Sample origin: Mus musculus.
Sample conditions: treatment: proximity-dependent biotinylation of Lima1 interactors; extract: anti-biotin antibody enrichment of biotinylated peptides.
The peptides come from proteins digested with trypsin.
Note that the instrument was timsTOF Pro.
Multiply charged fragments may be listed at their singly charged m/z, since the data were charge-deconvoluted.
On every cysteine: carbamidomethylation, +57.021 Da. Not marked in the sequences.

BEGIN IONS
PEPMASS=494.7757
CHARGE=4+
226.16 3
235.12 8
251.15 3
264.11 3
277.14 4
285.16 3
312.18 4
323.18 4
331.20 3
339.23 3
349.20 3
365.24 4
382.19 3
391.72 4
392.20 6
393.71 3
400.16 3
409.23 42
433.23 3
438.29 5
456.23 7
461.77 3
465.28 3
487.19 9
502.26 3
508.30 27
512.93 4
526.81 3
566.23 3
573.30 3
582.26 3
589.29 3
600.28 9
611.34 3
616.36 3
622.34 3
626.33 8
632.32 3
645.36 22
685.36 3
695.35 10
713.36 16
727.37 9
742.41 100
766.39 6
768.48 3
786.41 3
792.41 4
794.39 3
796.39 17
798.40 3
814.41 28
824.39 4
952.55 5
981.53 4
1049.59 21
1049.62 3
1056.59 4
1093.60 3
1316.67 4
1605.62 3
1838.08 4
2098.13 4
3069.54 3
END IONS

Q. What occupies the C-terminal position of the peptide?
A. It is arginine (R).

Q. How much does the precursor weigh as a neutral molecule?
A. 1975.074 Da, found by subtracting 1.00728 from the m/z and multiplying the difference by 4.

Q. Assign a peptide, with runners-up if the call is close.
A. LTLLHFDSPPIPHVPHR
Probability correct: 99%

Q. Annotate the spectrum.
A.
int PH 235.12
int LH 251.15
y2 312.18
y5 2+ 323.18
y3-NH3 392.20
int HFD 400.16
y3 409.23
int TLLH 465.28
int HFDS 487.19
y4 508.30
y11 2+ 626.33
y5 645.36
y6 742.41
y8 952.55
y9 1049.59

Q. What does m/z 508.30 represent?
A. m/z 508.30 is due to y4, that is, the last 4 residues (VPHR), charge 1+.